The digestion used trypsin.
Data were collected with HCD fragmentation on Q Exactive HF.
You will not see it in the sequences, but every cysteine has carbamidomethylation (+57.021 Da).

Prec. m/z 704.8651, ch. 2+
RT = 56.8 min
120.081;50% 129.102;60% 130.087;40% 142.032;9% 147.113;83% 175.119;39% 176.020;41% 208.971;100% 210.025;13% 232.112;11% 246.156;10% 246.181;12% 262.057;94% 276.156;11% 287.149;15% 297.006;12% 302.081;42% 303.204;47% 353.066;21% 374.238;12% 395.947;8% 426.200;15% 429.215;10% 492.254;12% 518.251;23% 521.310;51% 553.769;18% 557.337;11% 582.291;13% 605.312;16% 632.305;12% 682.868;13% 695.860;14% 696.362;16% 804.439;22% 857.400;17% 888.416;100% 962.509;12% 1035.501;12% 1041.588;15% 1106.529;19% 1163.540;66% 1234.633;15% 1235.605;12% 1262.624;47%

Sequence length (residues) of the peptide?
13 residues long.

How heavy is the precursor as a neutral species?
Mass (neutral) 1407.716 Da, computed as (m/z − 1.00728) × 2.

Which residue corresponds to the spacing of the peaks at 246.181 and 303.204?
The match is glycine (G): gap 57.023, residue mass 57.021.

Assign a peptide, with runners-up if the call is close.
FRETAPADFAGVK
ID confidence: 0.99

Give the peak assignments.
F immonium 120.081, y1-H2O 129.102, y1-NH3 130.087, y1 147.113, y2 246.181, b2-NH3 287.149, y3 303.204, y4 374.238, b9^2 518.251, y5 521.310, b10^2 553.769, b5 605.312, precursor-H2O^2 695.860, precursor-NH3^2 696.362, y8 804.439, b8 888.416, b9 1035.501, b10 1106.529, b11 1163.540, a12 1234.633, b12 1262.624

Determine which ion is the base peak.
The peak at m/z 888.416 belongs to b8, i.e. the first 8 residues (FRETAPAD), charge 1+.